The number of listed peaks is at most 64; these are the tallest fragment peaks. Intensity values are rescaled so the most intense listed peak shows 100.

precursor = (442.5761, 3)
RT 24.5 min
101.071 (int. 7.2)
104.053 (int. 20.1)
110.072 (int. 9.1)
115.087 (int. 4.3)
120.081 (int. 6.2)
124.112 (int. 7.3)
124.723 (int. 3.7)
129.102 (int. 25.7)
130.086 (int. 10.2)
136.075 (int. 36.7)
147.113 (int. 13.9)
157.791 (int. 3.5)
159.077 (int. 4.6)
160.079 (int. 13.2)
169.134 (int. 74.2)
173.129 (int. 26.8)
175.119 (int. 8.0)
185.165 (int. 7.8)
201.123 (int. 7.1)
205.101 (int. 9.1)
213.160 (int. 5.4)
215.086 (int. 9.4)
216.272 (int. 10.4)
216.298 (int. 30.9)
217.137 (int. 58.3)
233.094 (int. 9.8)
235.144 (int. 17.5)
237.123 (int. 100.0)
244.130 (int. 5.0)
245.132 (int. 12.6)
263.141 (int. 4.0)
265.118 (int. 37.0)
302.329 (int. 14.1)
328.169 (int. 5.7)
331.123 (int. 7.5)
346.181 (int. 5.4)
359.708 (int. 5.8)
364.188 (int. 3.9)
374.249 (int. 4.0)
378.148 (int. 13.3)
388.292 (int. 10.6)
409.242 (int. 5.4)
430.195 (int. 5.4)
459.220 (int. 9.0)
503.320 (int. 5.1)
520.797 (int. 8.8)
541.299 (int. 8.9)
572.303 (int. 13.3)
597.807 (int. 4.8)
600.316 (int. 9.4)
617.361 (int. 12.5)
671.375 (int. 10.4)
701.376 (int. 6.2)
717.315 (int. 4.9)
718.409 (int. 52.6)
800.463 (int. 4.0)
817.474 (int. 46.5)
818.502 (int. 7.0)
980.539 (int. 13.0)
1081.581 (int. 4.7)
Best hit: IMTYVTNDKIK, probability 99%
Mods: none
Monoisotopic mass: 1324.7061 Da
Bonds covered: 8 of 10
Precursor neutral mass: 1324.706 Da
Order not shown by the fragments: I1-M2, K9-I10
Interpreted peaks:
104.053  immonium M
129.102  y1-H2O
130.086  y1-NH3
136.075  immonium Y
147.113  y1
217.137  a2
245.132  b2
328.169  b3-H2O
331.123  internal TND
346.181  b3
359.708  y6++
364.188  internal TYV
388.292  y3
409.242  y7++
430.195  internal VTND
459.220  internal TNDK
503.320  y4
541.299  y9++
597.807  y10-H2O++
617.361  y5
718.409  y6
817.474  y7
980.539  y8
1081.581  y9

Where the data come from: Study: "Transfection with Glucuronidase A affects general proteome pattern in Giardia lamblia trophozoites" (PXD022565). The sample material stems from Giardia duodenalis assemblage B. Digestion of the proteins employed trypsin. Fragmentation was carried out by HCD, with Q Exactive HF as the instrument.